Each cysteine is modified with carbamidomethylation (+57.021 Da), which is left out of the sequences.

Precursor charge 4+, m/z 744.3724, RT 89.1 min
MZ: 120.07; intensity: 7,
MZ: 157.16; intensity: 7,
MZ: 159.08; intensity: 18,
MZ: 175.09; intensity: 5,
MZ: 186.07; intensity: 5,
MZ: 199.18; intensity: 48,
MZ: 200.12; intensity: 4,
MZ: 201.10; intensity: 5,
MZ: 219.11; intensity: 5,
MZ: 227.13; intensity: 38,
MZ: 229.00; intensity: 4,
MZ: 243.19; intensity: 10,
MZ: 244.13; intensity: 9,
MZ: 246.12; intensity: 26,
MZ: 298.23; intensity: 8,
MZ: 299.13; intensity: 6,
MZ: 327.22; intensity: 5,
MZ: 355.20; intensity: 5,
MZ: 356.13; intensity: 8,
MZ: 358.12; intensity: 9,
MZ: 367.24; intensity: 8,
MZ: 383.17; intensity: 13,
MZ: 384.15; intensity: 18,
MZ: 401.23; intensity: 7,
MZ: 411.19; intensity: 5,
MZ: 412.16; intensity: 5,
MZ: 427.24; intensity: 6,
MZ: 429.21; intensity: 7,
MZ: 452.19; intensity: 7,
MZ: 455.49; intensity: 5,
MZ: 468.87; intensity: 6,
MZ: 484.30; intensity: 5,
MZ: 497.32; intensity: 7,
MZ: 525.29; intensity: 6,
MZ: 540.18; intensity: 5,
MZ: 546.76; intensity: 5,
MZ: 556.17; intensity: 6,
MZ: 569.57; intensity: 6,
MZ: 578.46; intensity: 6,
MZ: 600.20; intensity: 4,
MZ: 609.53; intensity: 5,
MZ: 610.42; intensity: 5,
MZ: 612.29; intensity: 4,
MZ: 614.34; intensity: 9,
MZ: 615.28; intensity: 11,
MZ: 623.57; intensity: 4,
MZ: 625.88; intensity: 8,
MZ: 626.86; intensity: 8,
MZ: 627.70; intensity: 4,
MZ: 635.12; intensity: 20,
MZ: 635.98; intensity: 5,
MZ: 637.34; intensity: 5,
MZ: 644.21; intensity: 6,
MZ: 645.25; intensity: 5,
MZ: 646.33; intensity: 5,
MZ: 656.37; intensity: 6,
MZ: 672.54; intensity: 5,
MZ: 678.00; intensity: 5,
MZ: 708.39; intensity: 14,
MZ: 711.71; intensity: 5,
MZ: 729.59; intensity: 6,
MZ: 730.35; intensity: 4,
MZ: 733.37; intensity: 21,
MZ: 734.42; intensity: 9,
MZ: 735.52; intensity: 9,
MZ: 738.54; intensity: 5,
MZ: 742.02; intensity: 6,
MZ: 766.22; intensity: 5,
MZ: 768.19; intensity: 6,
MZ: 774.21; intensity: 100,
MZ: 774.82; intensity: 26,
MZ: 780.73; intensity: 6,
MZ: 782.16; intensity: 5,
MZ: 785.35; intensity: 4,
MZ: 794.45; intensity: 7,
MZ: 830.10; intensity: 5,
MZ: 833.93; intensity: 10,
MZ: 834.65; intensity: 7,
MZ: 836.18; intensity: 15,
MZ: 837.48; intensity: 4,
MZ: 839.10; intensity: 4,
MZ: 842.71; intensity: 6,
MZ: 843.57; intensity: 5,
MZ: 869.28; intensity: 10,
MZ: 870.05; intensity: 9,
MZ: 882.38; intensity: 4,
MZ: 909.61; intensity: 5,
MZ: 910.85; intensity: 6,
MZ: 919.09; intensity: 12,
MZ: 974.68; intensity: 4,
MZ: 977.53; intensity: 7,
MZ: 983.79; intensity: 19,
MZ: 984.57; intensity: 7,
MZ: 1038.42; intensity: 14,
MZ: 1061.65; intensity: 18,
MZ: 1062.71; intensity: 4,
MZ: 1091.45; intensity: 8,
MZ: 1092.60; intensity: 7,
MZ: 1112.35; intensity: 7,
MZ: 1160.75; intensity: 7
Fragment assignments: imm. F at 120.07; imm. W at 159.08; y1 at 175.09; a2 at 199.18; b2 at 227.13; y2 at 246.12; b3 at 298.23; a4 at 384.15; b4 at 412.16; b6-H2O at 637.34; y21 3+ at 708.39; y7 at 733.37; y7 isotope at 734.42; y23 3+ at 774.21; y16 2+ at 833.93; y24 3+ at 836.18; y17 2+ at 869.28; y18 2+ at 919.09; y9 at 977.53; y19 2+ at 983.79; y21 2+ at 1061.65; y11 at 1091.45; y11 isotope at 1092.60
Match: ILANGWPTGVEVAHAMVHGGPFPSTSDAR (0.99)
Mass error: +1.7 ppm
Intensity explained: 46%
Bond coverage: 15 of 28
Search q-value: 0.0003
Precursor neutral mass: 2973.460 Da
Residues whose order the peaks leave open: P7-T8, G9-V10, H14-H18, P21-F22, P23-D27

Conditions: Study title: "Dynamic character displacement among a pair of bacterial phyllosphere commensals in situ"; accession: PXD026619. Species listed for the study: Rhizobium sp. Leaf68 and Sphingomonas sp. Leaf257. Cleaved with trypsin. The instrument in this experiment was Orbitrap Fusion; ions were fragmented by HCD. Fragment tolerance: 0.5 m/z.